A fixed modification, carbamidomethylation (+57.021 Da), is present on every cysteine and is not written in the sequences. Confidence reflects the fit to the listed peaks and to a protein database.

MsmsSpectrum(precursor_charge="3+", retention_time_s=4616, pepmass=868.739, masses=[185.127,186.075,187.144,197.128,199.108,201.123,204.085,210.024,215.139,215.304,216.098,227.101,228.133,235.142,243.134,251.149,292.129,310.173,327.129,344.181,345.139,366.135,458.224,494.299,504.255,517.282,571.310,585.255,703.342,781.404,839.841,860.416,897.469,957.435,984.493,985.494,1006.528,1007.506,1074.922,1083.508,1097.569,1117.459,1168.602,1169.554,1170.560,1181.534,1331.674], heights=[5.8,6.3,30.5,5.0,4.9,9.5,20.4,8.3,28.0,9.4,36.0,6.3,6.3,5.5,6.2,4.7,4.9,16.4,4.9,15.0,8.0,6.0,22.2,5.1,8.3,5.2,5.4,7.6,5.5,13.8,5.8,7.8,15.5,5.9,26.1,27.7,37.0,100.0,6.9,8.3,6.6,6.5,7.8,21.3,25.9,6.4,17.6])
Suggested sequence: NTEILTGSWSDQTYPEGTQ[+0.9840]AIYK at M+1 0.45; else NTEILTGSWSDQ[+0.9840]TYPEGTQ[+0.9840]AIYK 0.40
A deamidated peptide is hard to tell from a heavier isotope of the unmodified one.
Precursor neutral mass: 2603.195 Da (M+1 peak)
Assignments, taking the likeliest candidate: 310.173 (y_2); 494.299 (y_4); 781.404 (y_7); 1007.506 (y_9); 504.255 (y_9²⁺); 1170.560 (y_10); 216.098 (b_2); 345.139 (b_3); 458.224 (b_4); 571.310 (b_5); 957.435 (y_17-H2O²⁺); 327.129 (b_3-H2O); 984.493 (b_9-H2O); 185.127 (int(AI)); 187.144 (int(LT-CO)); 197.128 (int(LT-H2O)); 199.108 (int(PE-CO)); 215.139 (int(LT)); 227.101 (int(PE)); 243.134 (int(EI)); 344.181 (int(TEI)); 585.255 (int(PEGTQ[+0.9840]A)); 985.494 (b_9-H2O isotope)

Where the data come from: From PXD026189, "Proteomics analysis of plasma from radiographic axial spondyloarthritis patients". This one is from Homo sapiens. Experimental condition: material: depleted plasma; treatment: adalimumab; clinical group: axial spondyloarthritis, non-responder. Proteolysis: trypsin. The instrument used was Q Exactive HF.